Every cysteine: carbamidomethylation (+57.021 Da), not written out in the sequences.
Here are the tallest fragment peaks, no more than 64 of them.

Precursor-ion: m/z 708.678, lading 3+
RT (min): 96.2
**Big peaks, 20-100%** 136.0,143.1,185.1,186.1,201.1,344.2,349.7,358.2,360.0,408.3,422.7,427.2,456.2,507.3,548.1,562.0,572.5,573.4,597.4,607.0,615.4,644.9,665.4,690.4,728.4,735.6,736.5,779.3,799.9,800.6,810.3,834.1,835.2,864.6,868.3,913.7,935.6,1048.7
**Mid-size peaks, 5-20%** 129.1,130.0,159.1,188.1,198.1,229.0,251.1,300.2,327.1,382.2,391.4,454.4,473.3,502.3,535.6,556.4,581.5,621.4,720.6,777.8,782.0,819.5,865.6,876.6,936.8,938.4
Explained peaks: 408.3 y(3) +NM(+15.99)K, 507.3 y(4) +V, 735.6 y(6) +DL, 864.6 y(7) +E, 935.6 y(8) +A, 1048.7 y(9) +I, 502.3 b(5), 615.4 b(6) +L, 728.4 b(7) +I, 913.7 b(9) +GQ, 800.6 b(15)-H2O^2+, 597.4 b(6)-H2O or y(10)-H2O^2+, 136.0 imm. Y, 736.5 y(6) M+1, 865.6 y(7) M+1
Candidate: AADEDLIGQYIAEDLVNM(+15.99)K, very high, 99%
Theoretical neutral mass: 2123.0093 Da
Cleavages seen: 10 of 18
Neutral mass: 2123.012 Da

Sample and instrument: Organism: Methylorubrum extorquens PA1. Sample details: strain: PA1; material: bacterial cells. Cleaved with trypsin. Acquisition details: instrument Orbitrap Fusion, fragmentation HCD. MS2 resolution: low (0.5 m/z tolerance).